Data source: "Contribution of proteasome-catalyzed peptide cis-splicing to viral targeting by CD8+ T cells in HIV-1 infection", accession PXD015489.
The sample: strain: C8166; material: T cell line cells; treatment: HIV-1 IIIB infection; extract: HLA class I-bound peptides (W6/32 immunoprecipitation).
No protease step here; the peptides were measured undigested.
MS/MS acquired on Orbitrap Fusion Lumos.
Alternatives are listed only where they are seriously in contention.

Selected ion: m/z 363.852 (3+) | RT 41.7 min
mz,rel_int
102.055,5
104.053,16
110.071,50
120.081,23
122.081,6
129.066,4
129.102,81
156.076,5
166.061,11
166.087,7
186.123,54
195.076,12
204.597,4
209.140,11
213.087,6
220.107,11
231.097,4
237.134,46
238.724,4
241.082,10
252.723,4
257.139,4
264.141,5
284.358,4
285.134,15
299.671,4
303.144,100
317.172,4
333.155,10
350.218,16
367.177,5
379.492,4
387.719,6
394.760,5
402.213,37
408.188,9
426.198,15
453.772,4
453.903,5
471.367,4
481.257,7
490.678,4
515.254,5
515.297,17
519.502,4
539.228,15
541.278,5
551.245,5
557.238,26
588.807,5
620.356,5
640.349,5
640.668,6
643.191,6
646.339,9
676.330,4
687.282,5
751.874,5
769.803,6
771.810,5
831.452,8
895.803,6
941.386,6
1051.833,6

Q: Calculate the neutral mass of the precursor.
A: 1088.534 Da, calculated as (m/z − 1.00728) × 3.

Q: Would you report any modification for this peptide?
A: Nope.

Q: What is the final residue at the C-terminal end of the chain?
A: Phenylalanine, F.

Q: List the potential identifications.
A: {"EEGKMLVHF": 0.99}

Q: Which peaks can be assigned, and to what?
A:
166.087: y1
303.144: y2
402.213: y3
515.297: y4
646.339: y5
387.719: y6++
831.452: y7
285.134: y2-H2O
241.082: b2-H2O
426.198: b4-H2O
557.238: b5-H2O
102.055: a1
231.097: a2
186.123: internal-GK
209.140: internal-VH-CO
237.134: internal-VH
350.218: internal-LVH
481.257: internal-MLVH
104.053: imm M
110.071: imm H
120.081: imm F